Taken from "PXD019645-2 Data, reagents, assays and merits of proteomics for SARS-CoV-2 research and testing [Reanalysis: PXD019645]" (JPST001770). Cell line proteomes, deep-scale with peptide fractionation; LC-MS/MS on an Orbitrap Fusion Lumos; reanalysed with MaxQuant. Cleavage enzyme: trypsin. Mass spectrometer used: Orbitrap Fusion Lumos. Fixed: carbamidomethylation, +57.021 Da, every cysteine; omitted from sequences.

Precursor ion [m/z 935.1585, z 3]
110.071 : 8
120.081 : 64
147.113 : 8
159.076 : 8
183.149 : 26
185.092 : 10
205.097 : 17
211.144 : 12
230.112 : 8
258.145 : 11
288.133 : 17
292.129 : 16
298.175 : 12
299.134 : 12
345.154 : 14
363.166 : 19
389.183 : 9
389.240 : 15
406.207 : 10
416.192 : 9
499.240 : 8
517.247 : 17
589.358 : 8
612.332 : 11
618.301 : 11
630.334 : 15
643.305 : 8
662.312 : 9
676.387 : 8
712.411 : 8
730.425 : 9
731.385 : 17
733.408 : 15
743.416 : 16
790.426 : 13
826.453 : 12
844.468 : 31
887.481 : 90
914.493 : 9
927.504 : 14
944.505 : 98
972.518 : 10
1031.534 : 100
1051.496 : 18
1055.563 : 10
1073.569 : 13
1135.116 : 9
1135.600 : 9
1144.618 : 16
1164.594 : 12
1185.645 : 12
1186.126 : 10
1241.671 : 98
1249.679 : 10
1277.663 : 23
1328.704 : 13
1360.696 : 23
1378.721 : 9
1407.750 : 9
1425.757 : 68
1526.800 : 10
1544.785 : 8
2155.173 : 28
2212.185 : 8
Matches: {"ASFGATGGPPAHLLTPSPLSGPGGSSLLEK": 0.99}
Modifications: none
Mass error: -0.5 ppm
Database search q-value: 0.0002
Neutral mass: 2802.454 Da
Peak assignments: [(110.071, "immonium H"), (120.081, "immonium F"), (147.113, "y1"), (159.076, "b2"), (183.149, "int PL-CO"), (185.092, "int PS"), (205.097, "int FG"), (211.144, "int PL"), (230.112, "int GAT"), (258.145, "y2-H2O"), (288.133, "b3-H2O"), (292.129, "int SFG"), (298.175, "int SPL"), (299.134, "int SGPG"), (345.154, "b4-H2O"), (363.166, "b4"), (389.240, "y3"), (416.192, "b5-H2O"), (589.358, "y5"), (612.332, "y13-H2O++"), (630.334, "b14-H2O++"), (676.387, "y6"), (733.408, "y7"), (790.426, "y8"), (887.481, "y9"), (944.505, "y10"), (972.518, "y20-NH3++"), (1031.534, "y11"), (1051.496, "b12"), (1135.116, "y24++"), (1144.618, "y12"), (1185.645, "y25++"), (1241.671, "y13"), (1277.663, "b14"), (1328.704, "y14"), (1360.696, "b15-H2O"), (1378.721, "b15"), (1407.750, "y15-H2O"), (1425.757, "y15"), (1526.800, "y16"), (1544.785, "b17-H2O"), (2155.173, "y22"), (2212.185, "y23")]